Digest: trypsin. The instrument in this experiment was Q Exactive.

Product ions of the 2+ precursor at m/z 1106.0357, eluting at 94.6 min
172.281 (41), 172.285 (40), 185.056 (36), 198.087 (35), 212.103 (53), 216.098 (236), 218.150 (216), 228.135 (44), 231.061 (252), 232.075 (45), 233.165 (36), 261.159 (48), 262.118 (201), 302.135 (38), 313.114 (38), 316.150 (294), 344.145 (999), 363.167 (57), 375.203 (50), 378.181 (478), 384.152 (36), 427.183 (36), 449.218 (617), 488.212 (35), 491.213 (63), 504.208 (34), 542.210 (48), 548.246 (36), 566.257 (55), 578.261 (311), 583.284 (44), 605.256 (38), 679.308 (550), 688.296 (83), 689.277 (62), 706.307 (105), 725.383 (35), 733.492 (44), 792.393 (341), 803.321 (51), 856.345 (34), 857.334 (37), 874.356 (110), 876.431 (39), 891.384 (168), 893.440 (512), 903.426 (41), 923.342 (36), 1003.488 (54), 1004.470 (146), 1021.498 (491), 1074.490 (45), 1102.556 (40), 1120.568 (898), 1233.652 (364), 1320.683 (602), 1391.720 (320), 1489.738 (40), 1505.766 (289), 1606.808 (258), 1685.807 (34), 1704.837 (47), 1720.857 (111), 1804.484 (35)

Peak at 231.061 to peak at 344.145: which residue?
Observed 113.084, residue mass 113.084, matched to leucine or isoleucine (L/I).

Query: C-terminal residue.
The residue is lysine (K).

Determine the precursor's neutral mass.
2210.057 Da, calculated as (m/z − 1.00728) × 2.

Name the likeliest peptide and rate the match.
DDLFNTNASIVQTLTEAC(cam)AK - 99%

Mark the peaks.
- 198.087: int NT-H2O
- 216.098: int NT
- 218.150: y2
- 228.135: int VQ
- 231.061: b2
- 232.075: int AC(cam)
- 233.165: int LF-CO
- 261.159: int LF
- 262.118: int FN
- 302.135: int TEA
- 316.150: a3
- 344.145: b3
- 363.167: int FNT
- 375.203: int LFN
- 378.181: y3
- 449.218: y4
- 491.213: b4
- 578.261: y5
- 605.256: b5
- 679.308: y6
- 688.296: b6-H2O
- 689.277: b6-NH3
- 706.307: b6
- 792.393: y7
- 803.321: b7-NH3
- 874.356: b8-NH3
- 891.384: b8
- 893.440: y8
- 1003.488: y9-H2O
- 1004.470: y9-NH3
- 1021.498: y9
- 1102.556: y10-H2O
- 1120.568: y10
- 1233.652: y11
- 1320.683: y12
- 1391.720: y13
- 1505.766: y14
- 1606.808: y15
- 1720.857: y16

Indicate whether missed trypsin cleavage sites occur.
Zero missed sites.

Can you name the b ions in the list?
b2, b3, b4, b5, b6 and b8.

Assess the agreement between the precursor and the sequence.
The calculated m/z comes out at 1106.0335, for an error of +2.0 ppm.